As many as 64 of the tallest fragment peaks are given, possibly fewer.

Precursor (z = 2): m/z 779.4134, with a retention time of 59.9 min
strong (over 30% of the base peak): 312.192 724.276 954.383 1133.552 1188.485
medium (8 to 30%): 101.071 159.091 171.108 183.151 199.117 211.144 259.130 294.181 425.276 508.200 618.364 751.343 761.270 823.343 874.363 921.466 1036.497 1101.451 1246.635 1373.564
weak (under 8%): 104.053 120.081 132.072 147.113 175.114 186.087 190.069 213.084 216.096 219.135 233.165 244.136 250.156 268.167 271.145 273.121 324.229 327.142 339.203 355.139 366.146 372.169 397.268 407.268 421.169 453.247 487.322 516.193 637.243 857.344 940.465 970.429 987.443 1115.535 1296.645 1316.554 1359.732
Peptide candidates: {"TPILPDSTDMNILK": "almost certain, 99%"}
Modifications: none
Formula: C68H116N16O23S
Share of listed intensity explained: 36%
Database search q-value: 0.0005
Protein match: Vitellogenin (EOD39_12989, A0A662YPP2)
Location: 925-938
Residues the ladder does not order: T1-P2, S7-D9, N11-L13
Assigned peaks: [(104.05, "M immonium"), (147.11, "y1"), (294.18, "b3-H2O"), (312.19, "b3"), (324.23, "int(PIL)"), (407.27, "b4-H2O"), (425.28, "b4"), (487.32, "y4"), (516.19, "int(PDSTD)"), (618.36, "y5"), (921.47, "y8"), (940.47, "b9"), (1036.50, "y9"), (1115.54, "y10-H2O"), (1133.55, "y10"), (1246.64, "y11"), (1359.73, "y12")]

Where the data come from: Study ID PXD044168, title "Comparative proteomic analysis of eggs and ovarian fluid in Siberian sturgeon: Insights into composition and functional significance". The sample comes from Acipenser baerii. Cleavage enzyme: trypsin. Mass spectrometer used: Orbitrap Exploris 480.